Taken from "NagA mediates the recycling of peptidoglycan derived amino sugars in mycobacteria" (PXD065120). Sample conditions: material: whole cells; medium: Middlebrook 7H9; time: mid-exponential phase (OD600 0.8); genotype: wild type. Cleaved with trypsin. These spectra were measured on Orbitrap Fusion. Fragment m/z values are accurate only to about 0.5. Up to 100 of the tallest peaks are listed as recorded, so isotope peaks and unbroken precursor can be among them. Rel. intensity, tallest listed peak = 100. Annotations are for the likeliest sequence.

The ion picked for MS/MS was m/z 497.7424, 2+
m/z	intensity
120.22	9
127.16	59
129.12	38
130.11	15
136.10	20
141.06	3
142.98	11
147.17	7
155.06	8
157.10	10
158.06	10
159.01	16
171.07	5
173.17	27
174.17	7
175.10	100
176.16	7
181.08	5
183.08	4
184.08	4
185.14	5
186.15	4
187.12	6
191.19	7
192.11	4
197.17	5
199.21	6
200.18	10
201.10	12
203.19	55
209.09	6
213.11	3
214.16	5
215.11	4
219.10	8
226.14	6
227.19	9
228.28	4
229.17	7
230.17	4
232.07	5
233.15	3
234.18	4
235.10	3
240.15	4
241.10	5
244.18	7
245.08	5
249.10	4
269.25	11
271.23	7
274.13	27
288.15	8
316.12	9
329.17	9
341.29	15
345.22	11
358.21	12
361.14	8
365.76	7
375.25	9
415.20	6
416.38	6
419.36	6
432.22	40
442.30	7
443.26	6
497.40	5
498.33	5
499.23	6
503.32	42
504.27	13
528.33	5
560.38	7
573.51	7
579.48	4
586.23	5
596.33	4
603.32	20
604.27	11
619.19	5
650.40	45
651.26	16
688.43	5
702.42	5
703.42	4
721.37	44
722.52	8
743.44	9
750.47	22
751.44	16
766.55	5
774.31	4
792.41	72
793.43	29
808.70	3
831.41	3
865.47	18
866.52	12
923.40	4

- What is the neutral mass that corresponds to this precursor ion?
  993.470 Da, from (m/z − 1.00728) × 2.

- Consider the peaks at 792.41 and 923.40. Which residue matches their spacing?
  A gap of 130.99 fits methionine (M), residue mass 131.04.

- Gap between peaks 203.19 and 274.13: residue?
  For a gap of 70.94, the match is alanine (A), with residue mass 71.04.

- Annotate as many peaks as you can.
  y3 375.25 | y4 432.22 | y5 503.32 | y6 650.40 | y7 721.37 | y8 792.41 | y9 923.40 | b2 203.19 | b3 274.13 | b4 345.22 | y1-H2O 157.10 | y1-NH3 158.06 | y3-NH3 358.21 | y4-NH3 415.20 | b2-H2O 185.14 | y1 or a2 175.10 | immonium F 120.22 | y5 isotope 504.27 | y6 isotope 651.26 | y7 isotope 722.52 | y8 isotope 793.43

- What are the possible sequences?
  AMAAFAGAER, 0.99

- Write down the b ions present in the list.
  b2, b3 and b4.

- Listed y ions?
  y3, y4, y5, y6, y7, y8 and y9.

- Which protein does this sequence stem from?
  Zinc-ribbon domain-containing protein (MSMEI_2944, I7FL11), residues 97 to 106.